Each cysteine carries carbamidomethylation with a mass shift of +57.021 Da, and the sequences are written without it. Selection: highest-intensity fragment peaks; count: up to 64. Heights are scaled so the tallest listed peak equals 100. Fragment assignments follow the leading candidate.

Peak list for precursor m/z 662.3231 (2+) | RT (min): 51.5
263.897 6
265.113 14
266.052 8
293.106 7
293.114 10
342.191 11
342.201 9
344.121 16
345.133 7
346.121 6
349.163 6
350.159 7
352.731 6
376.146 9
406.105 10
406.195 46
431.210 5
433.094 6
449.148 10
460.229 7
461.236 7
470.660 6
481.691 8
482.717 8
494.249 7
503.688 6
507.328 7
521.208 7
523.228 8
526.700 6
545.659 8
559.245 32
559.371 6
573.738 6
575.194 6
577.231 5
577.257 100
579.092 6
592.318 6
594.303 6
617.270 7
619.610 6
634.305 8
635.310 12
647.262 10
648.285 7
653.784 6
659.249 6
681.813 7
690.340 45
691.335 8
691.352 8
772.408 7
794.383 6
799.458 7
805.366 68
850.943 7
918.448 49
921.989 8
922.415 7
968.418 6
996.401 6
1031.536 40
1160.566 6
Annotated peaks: y(3) +DSK 349.16, y(5) +PM 577.26, y(6) +I 690.34, y(7) +D 805.37, y(8) +I 918.45, y(9) +L 1031.54, y(10) +E 1160.57, b(2) +YE 293.11, b(3) +L 406.20, b(5) +ID 634.31, y(5)-18 559.25, a(2) 265.11, int(PMD) 344.12
Candidate: YELIDIPMDSK (confidence 0.99)
Elemental formula: C59H94N12O20S
Intensity explained: 55%
Bonds covered: 7 of 10
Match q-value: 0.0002
Precursor neutral mass: 1322.632 Da
Stretches of unproven order: P7-M8, D9-K11

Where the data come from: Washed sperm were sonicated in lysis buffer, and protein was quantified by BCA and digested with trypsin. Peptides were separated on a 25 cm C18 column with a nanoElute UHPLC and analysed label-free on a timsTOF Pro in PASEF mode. Sample conditions: organism: Macaca fascicularis; material: sperm. The proteins were cleaved with trypsin. The instrument was timsTOF Pro.